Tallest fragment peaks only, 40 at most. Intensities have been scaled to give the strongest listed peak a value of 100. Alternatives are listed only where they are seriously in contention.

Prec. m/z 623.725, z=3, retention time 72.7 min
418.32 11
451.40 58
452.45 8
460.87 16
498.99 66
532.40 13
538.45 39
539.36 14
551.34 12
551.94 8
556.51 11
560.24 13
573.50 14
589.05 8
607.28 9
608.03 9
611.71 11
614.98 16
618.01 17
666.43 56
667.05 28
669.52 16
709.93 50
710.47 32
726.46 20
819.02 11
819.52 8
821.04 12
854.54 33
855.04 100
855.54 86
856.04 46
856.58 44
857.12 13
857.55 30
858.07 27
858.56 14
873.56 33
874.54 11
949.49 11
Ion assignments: 451.40: y1, 498.99: y3^2, 556.51: y4^2, 669.52: y6^2, 726.46: y7^2, 418.32: b1, 532.40: b2, 873.56: b5, 709.93: b7^2, 618.01: prec-18^3, 452.45: y1 M+1, 874.54: b5 M+1
Proposed peptides: {"(tmtpro)-LNPEDIK(tmtpro)K(tmtpro)": "99%"}
PTMs: a TMTpro tag on the N-terminus, a TMTpro tag on K7 and a TMTpro tag on K8
Formula: C66[13C]21H148N14[15N]6O23
Calculated monoisotopic mass: 1868.1553 Da
Backbone bonds with an ion: 5 of 7
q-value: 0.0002
Protein's organism: Homo sapiens
Precursor neutral mass: 1868.153 Da
Stretches of unproven order: P3-E4, I6-K7

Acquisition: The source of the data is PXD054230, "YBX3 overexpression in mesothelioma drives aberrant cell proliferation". The sample was sourced from Homo sapiens. Recorded for this sample: material: cultured cells; extract: OOPS interface (RNA-bound proteins); mixed conditions: mesothelioma patient-derived cell lines 7T, 8T, 13T and healthy primary control cells. The proteins underwent trypsin digestion. Instrument: Orbitrap Fusion Lumos, CID. Fragments were measured at unit resolution, so match them within 0.5 m/z.